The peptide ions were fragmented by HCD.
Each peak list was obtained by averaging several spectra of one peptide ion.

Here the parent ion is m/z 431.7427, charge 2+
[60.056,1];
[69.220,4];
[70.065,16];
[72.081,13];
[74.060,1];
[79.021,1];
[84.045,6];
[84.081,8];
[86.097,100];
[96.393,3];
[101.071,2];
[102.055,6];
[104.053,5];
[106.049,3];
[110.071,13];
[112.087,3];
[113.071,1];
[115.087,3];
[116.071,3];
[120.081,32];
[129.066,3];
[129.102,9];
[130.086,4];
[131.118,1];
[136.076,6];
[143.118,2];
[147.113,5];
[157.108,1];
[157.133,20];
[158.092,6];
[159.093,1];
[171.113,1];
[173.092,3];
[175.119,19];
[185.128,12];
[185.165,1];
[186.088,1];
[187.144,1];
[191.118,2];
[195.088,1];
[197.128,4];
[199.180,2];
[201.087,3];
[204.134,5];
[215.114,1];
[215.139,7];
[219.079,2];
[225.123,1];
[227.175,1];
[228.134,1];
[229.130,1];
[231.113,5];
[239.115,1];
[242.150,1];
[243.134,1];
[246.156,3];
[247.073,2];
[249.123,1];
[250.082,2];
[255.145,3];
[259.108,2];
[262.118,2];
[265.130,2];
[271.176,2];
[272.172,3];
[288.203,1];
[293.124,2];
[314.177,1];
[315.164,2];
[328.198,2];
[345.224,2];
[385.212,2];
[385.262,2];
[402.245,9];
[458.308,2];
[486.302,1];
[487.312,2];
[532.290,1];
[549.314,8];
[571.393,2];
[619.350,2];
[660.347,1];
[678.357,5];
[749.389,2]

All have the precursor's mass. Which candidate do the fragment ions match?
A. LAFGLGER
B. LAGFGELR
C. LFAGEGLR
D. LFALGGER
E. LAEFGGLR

Answer E: LAEFGGLR.

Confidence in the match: very strong, 99%
What each peak is:
* 175.119 = y1
* 288.203 = y2
* 345.224 = y3
* 402.245 = y4
* 549.314 = y5
* 678.357 = y6
* 749.389 = y7
* 185.128 = b2
* 157.108 = y1-H2O
* 158.092 = y1-NH3
* 271.176 = y2-NH3
* 328.198 = y3-NH3
* 532.290 = y5-NH3
* 660.347 = y6-H2O
* 157.133 = a2
* 143.118 = internal GL-CO
* 171.113 = internal GL
* 173.092 = internal AE-CO
* 201.087 = internal AE
* 228.134 = internal GGL
* 262.118 = internal FGG
* 84.045 = imm. E-H2O
* 86.097 = imm. L/I
* 102.055 = imm. E
* 112.087 = imm. R-NH3
* 120.081 = imm. F
* 159.093 = y1-NH3 iso1